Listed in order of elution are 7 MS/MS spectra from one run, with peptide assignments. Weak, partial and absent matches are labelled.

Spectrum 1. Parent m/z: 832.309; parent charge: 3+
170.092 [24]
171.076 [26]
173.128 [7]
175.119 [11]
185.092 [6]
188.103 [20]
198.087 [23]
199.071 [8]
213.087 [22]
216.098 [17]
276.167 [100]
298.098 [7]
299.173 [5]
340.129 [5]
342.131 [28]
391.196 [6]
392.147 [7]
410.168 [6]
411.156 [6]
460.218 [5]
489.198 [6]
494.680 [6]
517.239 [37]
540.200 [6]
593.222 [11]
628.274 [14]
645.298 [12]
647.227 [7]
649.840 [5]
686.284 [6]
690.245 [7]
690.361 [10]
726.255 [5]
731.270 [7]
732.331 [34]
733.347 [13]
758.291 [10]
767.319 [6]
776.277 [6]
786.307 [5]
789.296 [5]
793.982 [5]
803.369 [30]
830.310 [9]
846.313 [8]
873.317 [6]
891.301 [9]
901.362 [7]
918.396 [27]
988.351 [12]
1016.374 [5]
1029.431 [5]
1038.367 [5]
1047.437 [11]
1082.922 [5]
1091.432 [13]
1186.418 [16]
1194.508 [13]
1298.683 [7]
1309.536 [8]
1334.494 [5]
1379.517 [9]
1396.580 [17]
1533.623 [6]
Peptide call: QSPDEFC(cam)HSDFEDASQGS(ph)DTR - very strong
Share of listed intensity explained: 72%
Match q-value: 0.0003
Protein match: BTB/POZ domain-containing protein KCTD16 (Kctd16, Q5DTY9)
Residues: 129-149
Species: Mus musculus
Order not fixed by the main ion series: Q1-S2, P3-E12, D13-A14, S15-S18
Assigned peaks: 175.12 [y1+], 185.09 [int(SP)], 188.10 [a2+], 198.09 [b2-H2O+], 199.07 [b2-NH3+], 213.09 [int(PD)], 216.10 [b2+], 276.17 [y2+], 298.10 [int(C(cam)H)], 340.13 [int(HSD)], 342.13 [int(PDE)], 391.20 [y3+], 392.15 [int(DEF)], 410.17 [b4-H2O+], 411.16 [b4-NH3+], 460.22 [y4-H3PO4+], 489.20 [int(PDEF)], 517.24 [y5-H3PO4+], 540.20 [b5-NH3+], 593.22 [b10-H2O++], 645.30 [y6-H3PO4+], 686.28 [b6-H2O+], 726.26 [y6-NH3+], 731.27 [b12-H2O++], 732.33 [y7-H3PO4+], 767.32 [y14-H3PO4++], 803.37 [y8-H3PO4+], 830.31 [y7+], 846.31 [b7-H2O+], 918.40 [y9-H3PO4+], 1016.37 [y9+], 1047.44 [y10-H3PO4+], 1091.43 [y19-H3PO4++], 1186.42 [b10-NH3+], 1194.51 [y11-H3PO4+], 1309.54 [y12-H3PO4+], 1396.58 [y13-H3PO4+], 1533.62 [y14-H3PO4+]

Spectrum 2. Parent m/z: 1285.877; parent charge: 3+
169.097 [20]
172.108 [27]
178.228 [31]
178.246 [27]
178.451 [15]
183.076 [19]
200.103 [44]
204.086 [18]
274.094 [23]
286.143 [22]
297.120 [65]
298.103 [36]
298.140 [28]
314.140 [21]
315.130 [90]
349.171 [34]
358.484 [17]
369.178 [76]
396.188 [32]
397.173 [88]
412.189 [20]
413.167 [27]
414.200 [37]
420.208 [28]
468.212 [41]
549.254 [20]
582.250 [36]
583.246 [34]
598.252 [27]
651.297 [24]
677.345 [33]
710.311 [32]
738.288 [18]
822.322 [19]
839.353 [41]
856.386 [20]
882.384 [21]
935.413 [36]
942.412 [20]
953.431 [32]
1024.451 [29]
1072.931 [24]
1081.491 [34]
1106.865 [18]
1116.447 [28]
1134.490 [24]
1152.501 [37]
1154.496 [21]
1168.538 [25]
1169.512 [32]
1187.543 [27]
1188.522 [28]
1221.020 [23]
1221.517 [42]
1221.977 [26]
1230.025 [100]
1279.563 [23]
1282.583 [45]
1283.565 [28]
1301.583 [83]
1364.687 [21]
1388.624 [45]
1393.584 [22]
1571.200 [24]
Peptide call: QADVADQQTTELPAENGETENQSPAS(ph)EEEKEAKSD - strong
Share of listed intensity explained: 53%
Protein match: Non-histone chromosomal protein HMG-14 (Hmgn1, P18608)
Residues: 62-96
Species: Mus musculus
Order not fixed by the main ion series: Q1-A2, A5-Q8, T9-N16, G17-E27, K33-D35
Assigned peaks: 169.10 [int(PA)], 172.11 [a2+], 183.08 [b2-NH3+], 200.10 [b2+], 297.12 [b3-H2O+], 298.10 [b3-NH3+], 298.14 [int(PAE)], 315.13 [b3+], 349.17 [y3+], 396.19 [b4-H2O+], 397.17 [b4-NH3+], 414.20 [b4+], 420.21 [y4+], 468.21 [y8++], 549.25 [y5+], 582.25 [b6-H2O+], 583.25 [b6-NH3+], 651.30 [y12-H3PO4++], 677.35 [y6+], 710.31 [b7-H2O+], 839.35 [b8-NH3+], 856.39 [b8+], 935.41 [y8+], 1072.93 [y19++], 1169.51 [b11-H2O+], 1282.58 [b12-H2O+], 1283.57 [b12-NH3+], 1301.58 [y12-H3PO4+], 1388.62 [y13-H3PO4+]

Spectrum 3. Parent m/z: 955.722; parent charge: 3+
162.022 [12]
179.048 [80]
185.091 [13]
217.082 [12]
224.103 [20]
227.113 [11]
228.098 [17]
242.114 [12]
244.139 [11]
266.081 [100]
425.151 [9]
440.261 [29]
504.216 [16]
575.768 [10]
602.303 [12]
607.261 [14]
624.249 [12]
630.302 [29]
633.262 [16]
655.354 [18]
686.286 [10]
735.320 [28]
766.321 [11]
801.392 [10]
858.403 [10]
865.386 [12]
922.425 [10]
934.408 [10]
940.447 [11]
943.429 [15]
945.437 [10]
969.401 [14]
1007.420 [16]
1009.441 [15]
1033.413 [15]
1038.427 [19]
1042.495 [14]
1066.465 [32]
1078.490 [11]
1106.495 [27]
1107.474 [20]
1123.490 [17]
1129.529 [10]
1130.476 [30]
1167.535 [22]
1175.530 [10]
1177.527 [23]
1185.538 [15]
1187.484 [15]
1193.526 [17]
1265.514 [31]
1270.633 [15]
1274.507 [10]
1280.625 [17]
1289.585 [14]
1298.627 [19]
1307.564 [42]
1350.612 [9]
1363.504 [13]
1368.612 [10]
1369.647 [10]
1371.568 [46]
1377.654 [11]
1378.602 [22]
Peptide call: SRT(ph)LS(ph)QSSESGTLPSGPPGHTM(ox)EVSC(cam) - weak / SRT(ph)LSQS(ph)SESGTLPSGPPGHTM(ox)EVSC(cam) - very weak / S(ph)RTLS(ph)QSSESGTLPSGPPGHTM(ox)EVSC(cam) - very weak / SRT(ph)LSQSS(ph)ESGTLPSGPPGHTM(ox)EVSC(cam) - very weak
The peaks do not settle the modification site.
Protein match: Protein NDRG2 (Ndrg2, Q9QYG0)
Residues: 346-371
Species: Mus musculus
Assigned peaks (best match): 179.05 [y1+], 224.10 [int(PSG-H2O)], 227.11 [b2-NH3+], 242.11 [int(PSG)], 244.14 [b2+], 266.08 [y2+], 425.15 [b3+], 440.26 [b4-H3PO4+], 607.26 [b5-H3PO4+], 686.29 [y13++], 735.32 [b6-H3PO4+], 865.39 [y17++], 1033.41 [y9+], 1038.43 [b9-H3PO4+], 1066.47 [y10-CH4SO+], 1123.49 [y11-CH4SO+], 1130.48 [y10+], 1187.48 [y11+], 1274.51 [y12+], 1307.56 [y13-CH4SO+], 1363.50 [b12-H2O+], 1371.57 [y13+]

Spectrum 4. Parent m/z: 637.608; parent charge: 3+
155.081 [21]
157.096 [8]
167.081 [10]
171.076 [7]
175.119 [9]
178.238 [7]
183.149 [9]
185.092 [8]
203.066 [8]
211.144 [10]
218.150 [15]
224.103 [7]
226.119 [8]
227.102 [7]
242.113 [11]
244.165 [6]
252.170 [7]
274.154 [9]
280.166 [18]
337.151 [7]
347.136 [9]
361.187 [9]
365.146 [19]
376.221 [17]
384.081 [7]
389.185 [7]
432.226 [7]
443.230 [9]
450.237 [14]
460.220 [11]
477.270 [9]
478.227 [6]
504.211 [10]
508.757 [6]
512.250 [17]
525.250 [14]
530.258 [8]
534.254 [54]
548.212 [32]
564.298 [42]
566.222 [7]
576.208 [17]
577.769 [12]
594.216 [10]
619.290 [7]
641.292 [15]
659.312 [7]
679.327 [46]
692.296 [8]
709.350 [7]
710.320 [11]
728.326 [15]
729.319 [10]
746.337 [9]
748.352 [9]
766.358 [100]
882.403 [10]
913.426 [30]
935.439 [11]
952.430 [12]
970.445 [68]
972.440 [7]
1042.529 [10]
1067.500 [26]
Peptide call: ESS(ph)PLYSPGFSDSTSAAK - moderate / ES(ph)SPLYSPGFSDSTSAAK - very weak
The peaks do not settle the modification site.
Protein match: Microtubule-associated protein 1B (Map1b, P14873)
Residues: 1787-1804
Species: Mus musculus
Assigned peaks (best match): 155.08 [int(PG)], 157.10 [int(SP-CO)], 167.08 [int(SP-H2O)], 183.15 [int(PL-CO)], 185.09 [int(SP)], 203.07 [int(SD)], 211.14 [int(PL)], 218.15 [y2+], 224.10 [int(SPG-H2O)], 242.11 [int(SPG)], 376.22 [y4+], 384.08 [b3+], 389.19 [int(SPGF)], 477.27 [y5+], 504.21 [int(PGFSD)], 525.25 [y11-H2O++], 534.25 [y11++], 564.30 [y6+], 566.22 [a5+], 576.21 [b5-H2O+], 577.77 [y12++], 594.22 [b5+], 679.33 [y7+], 746.34 [b7-H3PO4+], 748.35 [y8-H2O+], 766.36 [y8+], 913.43 [y9+], 952.43 [y10-H2O+], 970.45 [y10+], 1067.50 [y11+]

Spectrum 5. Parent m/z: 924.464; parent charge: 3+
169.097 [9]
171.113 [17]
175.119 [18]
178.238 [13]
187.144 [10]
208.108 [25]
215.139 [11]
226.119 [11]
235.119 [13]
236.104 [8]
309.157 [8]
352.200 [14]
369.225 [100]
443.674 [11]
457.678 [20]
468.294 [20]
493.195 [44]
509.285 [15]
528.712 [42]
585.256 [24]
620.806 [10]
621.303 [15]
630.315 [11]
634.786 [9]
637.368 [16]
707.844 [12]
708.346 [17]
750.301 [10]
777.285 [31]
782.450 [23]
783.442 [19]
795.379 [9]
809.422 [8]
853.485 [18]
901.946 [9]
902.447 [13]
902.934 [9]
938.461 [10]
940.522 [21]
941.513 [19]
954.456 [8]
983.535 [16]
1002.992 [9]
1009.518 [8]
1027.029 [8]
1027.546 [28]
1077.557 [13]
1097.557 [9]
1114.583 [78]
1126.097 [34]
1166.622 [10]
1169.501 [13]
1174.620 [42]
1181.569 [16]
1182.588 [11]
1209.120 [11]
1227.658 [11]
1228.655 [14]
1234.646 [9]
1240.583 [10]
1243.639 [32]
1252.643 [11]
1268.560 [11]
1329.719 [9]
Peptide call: AVSS(ph)PPTSPRPGSAATISSSASNIVPPR - weak / AVSSPPTS(ph)PRPGSAATISSSASNIVPPR - very weak / AVS(ph)SPPTSPRPGSAATISSSASNIVPPR - very weak / AVSSPPTSPRPGS(ph)AATISSSASNIVPPR - very weak
The peaks do not settle the modification site.
Assigned peaks (best match): 171.11 [b2+], 175.12 [y1+], 352.20 [y3-NH3+], 369.23 [y3+], 468.29 [y4+], 782.45 [y7+], 853.49 [y8+], 940.52 [y9+], 1027.55 [y10+], 1097.56 [y11-NH3+], 1114.58 [y11+], 1227.66 [y12+], 1228.66 [y12+ 13C]

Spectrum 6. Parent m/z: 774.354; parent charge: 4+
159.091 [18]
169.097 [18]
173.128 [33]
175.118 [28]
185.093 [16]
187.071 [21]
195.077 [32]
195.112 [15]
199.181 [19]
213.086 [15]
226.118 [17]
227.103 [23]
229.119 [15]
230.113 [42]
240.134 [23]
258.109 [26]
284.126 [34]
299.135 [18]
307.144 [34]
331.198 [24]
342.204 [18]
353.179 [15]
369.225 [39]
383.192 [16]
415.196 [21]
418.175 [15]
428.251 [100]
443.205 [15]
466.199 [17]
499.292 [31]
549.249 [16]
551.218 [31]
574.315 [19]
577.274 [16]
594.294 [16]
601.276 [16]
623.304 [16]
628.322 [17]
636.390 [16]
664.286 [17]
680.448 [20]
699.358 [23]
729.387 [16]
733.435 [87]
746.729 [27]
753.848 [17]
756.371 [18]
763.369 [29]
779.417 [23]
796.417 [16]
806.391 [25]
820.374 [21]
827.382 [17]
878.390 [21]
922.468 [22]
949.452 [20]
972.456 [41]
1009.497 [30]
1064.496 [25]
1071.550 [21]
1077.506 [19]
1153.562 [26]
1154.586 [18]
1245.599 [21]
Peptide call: LIDLEDSADVGEQPGEVGYSGS(ph)PAEAPPSK - strong
Share of listed intensity explained: 28%
Protein match: RalBP1-associated Eps domain-containing protein 1 (Reps1, O54916)
Residues: 371-400
Species: Mus musculus
Order not fixed by the main ion series: L1-D3, L4-D6, S7-D9, V10-V17, G18-S22, P23-A24, P28-K30
Assigned peaks: 199.18 [a2+], 284.13 [int(PGE)], 331.20 [y3+], 342.20 [b3+], 383.19 [int(PGEV)], 428.25 [y4+], 499.29 [y5+], 628.32 [y6+], 664.29 [y13++], 699.36 [b6+], 796.42 [y8+], 806.39 [y17-H3PO4++], 922.47 [y10-H3PO4+], 972.46 [b9+], 1009.50 [y11-H3PO4+]

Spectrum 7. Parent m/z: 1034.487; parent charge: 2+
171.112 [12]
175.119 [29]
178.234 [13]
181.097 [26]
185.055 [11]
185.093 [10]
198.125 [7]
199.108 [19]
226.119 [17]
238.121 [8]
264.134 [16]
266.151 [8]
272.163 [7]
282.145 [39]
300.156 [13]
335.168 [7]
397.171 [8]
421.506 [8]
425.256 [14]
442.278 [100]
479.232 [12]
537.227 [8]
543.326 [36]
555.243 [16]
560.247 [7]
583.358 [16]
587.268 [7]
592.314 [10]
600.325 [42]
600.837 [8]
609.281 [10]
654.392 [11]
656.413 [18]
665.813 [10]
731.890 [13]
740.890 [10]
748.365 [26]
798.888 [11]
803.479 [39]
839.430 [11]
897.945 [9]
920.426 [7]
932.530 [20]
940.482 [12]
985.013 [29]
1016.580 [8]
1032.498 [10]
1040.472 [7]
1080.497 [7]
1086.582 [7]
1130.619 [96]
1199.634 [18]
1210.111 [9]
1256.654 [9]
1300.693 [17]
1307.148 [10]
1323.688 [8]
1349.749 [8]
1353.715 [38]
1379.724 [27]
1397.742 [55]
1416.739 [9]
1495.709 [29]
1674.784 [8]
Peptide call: DSAPTTPTS(ph)PTEFLTPGLR - very strong
Share of listed intensity explained: 60%
Protein match: Sacsin (Sacs, Q9JLC8)
Residues: 4258-4276
Species: Mus musculus
Order not fixed by the main ion series: D1-A3, P4-T5, P7-S9, P10-T11, P16-L18
Assigned peaks: 171.11 [int(GL)], 175.12 [y1+], 181.10 [int(PT-H2O)], 185.06 [b2-H2O+], 199.11 [int(PT)], 282.15 [int(PTT-H2O)], 300.16 [int(PTT)], 425.26 [y4-NH3+], 442.28 [y4+], 543.33 [y5+], 555.24 [b6-H2O+], 600.33 [y11-H3PO4++], 656.41 [y6+], 748.37 [y13++], 798.89 [y14++], 803.48 [y7+], 897.95 [y16++], 932.53 [y8+], 1130.62 [y10+], 1199.63 [y11-H3PO4+], 1300.69 [y12-H3PO4+], 1397.74 [y13-H3PO4+], 1495.71 [y13+]

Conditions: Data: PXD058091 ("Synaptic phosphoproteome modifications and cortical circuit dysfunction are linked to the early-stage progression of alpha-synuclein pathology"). The sample was sourced from Mus musculus. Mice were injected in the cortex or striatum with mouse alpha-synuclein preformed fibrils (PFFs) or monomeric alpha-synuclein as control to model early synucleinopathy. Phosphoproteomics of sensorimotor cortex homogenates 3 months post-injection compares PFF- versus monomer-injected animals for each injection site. The enzyme used for digestion was trypsin. Peptides were fragmented with HCD and the spectra were recorded on Orbitrap Fusion Lumos.